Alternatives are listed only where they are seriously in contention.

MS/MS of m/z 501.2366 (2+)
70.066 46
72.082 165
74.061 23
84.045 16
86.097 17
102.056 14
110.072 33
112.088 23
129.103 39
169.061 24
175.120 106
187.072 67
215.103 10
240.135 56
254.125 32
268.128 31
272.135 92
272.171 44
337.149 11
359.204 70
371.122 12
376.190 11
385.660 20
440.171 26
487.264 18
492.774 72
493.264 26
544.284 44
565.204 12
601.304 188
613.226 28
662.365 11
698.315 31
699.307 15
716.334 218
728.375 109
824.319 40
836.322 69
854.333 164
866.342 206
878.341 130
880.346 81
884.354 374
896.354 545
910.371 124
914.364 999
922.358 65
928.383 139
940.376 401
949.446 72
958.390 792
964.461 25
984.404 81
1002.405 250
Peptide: EGVDGGQSPR [0.99]
Molecular formula: C39H64N14O17 | Theoretical neutral mass: 1000.4574 Da | Backbone bonds with an ion: 8 of 9
Ion assignments:
imm P: 70.07
imm V: 72.08
imm E-H2O: 84.05
a1: 102.06
imm R-NH3: 112.09
b2-H2O: 169.06
y1: 175.12
b2: 187.07
b3-H2O: 268.13
y2: 272.17
y3: 359.20
y4: 487.26
y5: 544.28
y6: 601.30
y7-H2O: 698.32
y7-NH3: 699.31
y7: 716.33

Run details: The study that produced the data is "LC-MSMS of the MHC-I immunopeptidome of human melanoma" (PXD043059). The origin of the sample is Homo sapiens. The samples were not digested with a protease. Run on orbitrap.